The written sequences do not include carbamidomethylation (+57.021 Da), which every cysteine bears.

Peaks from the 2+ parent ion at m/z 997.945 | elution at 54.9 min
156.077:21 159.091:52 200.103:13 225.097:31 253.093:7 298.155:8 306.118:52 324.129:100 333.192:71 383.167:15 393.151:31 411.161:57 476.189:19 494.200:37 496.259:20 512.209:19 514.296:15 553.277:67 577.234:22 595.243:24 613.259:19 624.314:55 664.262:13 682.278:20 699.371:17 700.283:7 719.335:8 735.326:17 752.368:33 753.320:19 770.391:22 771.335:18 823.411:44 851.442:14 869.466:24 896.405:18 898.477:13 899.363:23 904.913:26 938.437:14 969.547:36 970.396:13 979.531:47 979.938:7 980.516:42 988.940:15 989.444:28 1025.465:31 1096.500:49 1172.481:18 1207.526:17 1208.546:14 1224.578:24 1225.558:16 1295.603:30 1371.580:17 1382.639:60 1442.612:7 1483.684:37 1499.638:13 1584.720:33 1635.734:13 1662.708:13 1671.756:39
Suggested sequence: ADHSTTSAQASDAQAGYWK
Posterior probability: 99%
Could also be: none
Mods: none; Elemental formula: C84H123N25O32; Theoretical neutral mass: 1993.8766 Da; Explained intensity: 76%; Bond coverage: 16 of 18
Ions assigned:
  159.091 immonium W
  200.103 int(AQ)
  225.097 int(HS)
  253.093 int(DH)
  306.118 b(3)-H2O
  324.129 b(3)
  333.192 y(2)
  383.167 a(4)
  393.151 b(4)-H2O
  411.161 b(4)
  494.200 b(5)-H2O
  496.259 y(3)
  512.209 b(5)
  553.277 y(4)
  595.243 b(6)-H2O
  613.259 b(6)
  624.314 y(5)
  682.278 b(7)-H2O
  700.283 b(7)
  752.368 y(6)
  753.320 b(8)-H2O
  771.335 b(8)
  823.411 y(7)
  896.405 y(17)-NH3++
  904.913 y(17)++
  938.437 y(8)
  988.940 parent-H2O++
  989.444 parent-NH3++
  1025.465 y(9)
  1096.500 y(10)
  1172.481 b(12)
  1207.526 y(11)-NH3
  1224.578 y(11)
  1295.603 y(12)
  1371.580 b(14)
  1382.639 y(13)
  1442.612 b(15)
  1483.684 y(14)
  1499.638 b(16)
  1584.720 y(15)
  1662.708 b(17)
  1671.756 y(16)

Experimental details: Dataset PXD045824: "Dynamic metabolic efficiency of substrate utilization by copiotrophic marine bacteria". Organisms in this study: Alteromonas macleodii and Ruegeria pomeroyi DSS-3. Recorded for this sample: strain: DSS-3; material: cells; medium: acetate. Digestion protease: trypsin. Data acquired on Orbitrap Fusion.